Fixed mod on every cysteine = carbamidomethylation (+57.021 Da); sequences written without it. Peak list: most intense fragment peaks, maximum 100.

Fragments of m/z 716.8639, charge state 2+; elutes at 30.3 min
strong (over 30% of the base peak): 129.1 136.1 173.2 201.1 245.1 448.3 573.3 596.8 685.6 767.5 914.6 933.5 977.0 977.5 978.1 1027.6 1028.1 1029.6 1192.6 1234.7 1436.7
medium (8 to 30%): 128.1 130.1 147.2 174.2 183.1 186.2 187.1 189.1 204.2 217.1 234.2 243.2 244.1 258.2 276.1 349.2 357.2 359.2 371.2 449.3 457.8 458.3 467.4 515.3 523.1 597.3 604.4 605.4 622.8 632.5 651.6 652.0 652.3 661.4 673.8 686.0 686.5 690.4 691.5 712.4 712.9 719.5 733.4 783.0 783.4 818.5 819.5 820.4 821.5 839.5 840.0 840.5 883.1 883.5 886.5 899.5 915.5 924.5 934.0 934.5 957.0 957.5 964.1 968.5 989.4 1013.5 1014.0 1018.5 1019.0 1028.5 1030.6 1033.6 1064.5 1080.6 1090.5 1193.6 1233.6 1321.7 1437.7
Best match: SIGNELEIDIDSK
Assignment confidence: high
Alternatives: n/a
Modifications: none
Chemical formula: C60H101N15O25
Mass error: +2.8 ppm
Share of listed intensity explained: 15%
Bond coverage: 6 of 12
Source protein: DUF83 domain-containing protein (Nmar_1701, A9A2S0)
Observed mass: 1431.713 Da
Peak labels: 129.1 = y1-18, 147.2 = y1, 173.2 = a2, 183.1 = b2-18, 201.1 = b2, 217.1 = y2-17, 234.2 = y2, 258.2 = b3, 349.2 = y3, 597.3 = b6-17, 690.4 = y6, 839.5 = b8-17

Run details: The biological material was derived from Nitrosopumilus maritimus SCM1. The protease used was trypsin. MS used: Orbitrap Fusion. The fragment scans are low resolution (about ±0.5 m/z).